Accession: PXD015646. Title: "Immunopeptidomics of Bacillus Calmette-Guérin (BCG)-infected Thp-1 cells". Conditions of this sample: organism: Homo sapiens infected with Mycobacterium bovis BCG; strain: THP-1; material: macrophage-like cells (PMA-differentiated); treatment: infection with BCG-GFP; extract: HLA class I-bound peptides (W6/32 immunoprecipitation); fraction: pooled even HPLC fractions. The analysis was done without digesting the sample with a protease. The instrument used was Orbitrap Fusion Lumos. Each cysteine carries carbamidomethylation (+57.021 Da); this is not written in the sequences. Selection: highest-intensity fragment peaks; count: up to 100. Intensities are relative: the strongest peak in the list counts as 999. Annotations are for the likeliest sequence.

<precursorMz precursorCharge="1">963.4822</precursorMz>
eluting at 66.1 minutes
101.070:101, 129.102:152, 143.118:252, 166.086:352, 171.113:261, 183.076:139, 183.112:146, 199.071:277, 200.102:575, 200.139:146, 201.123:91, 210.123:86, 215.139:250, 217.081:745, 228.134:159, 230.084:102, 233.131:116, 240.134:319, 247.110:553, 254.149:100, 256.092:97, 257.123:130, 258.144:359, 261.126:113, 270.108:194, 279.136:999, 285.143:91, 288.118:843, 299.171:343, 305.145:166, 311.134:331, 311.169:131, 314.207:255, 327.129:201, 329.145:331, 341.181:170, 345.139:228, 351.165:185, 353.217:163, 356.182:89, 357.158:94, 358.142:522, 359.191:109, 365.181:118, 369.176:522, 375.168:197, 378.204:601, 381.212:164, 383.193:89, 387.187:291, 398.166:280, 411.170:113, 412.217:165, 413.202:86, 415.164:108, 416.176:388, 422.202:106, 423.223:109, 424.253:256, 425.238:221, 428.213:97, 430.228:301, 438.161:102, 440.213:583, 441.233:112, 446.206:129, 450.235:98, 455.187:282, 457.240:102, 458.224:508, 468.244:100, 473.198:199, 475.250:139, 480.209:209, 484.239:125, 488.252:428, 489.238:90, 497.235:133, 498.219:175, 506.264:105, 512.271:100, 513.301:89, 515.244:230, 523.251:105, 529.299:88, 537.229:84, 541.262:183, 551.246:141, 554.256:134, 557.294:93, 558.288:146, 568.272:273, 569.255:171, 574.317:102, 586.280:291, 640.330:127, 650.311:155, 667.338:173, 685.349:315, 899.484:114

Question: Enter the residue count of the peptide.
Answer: A total of 9 residues.

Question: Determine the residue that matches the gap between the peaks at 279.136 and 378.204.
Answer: Between the peaks lies a gap of 99.068, matching valine (V), for which the residue mass is 99.068.

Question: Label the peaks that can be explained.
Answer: 279.136 is y2, 378.204 is y3, 506.264 is y4, 171.113 is b2, 258.144 is b3, 387.187 is b4, 458.224 is b5, 586.280 is b6, 685.349 is b7, 215.139 is y2-CH4SO, 261.126 is y2-H2O, 314.207 is y3-CH4SO, 488.252 is y4-H2O, 489.238 is y4-NH3, 513.301 is y5-CH4SO, 369.176 is b4-H2O, 440.213 is b5-H2O, 568.272 is b6-H2O, 569.255 is b6-NH3, 667.338 is b7-H2O, 143.118 is a2, 359.191 is a4, 430.228 is a5, 558.288 is a6, 899.484 is precursor-CH4SO, 270.108 is internal-SEA-H2O, 288.118 is internal-SEA, 299.171 is internal-AQV, 311.134 is internal-EAQ-H2O, 329.145 is internal-EAQ, 375.168 is internal-QVM[+15.9949], 416.176 is internal-SEAQ, 428.213 is internal-EAQV, 446.206 is internal-AQVM[+15.9949], 101.070 is imm Q

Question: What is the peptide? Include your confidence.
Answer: GLSEAQVM[+15.9949]L [99%]

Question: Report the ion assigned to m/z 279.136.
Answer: At m/z 279.136 the ion is y2, which denotes the last 2 residues (ML), charge 1+.

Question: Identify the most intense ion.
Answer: What appears at m/z 279.136 is y2, namely the last 2 residues (ML), charge 1+.

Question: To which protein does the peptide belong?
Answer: Kinesin light chain 4 (KLC4, Q9NSK0, Homo sapiens), residues 81 to 89.

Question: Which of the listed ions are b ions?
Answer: b2, b3, b4, b5, b6 and b7.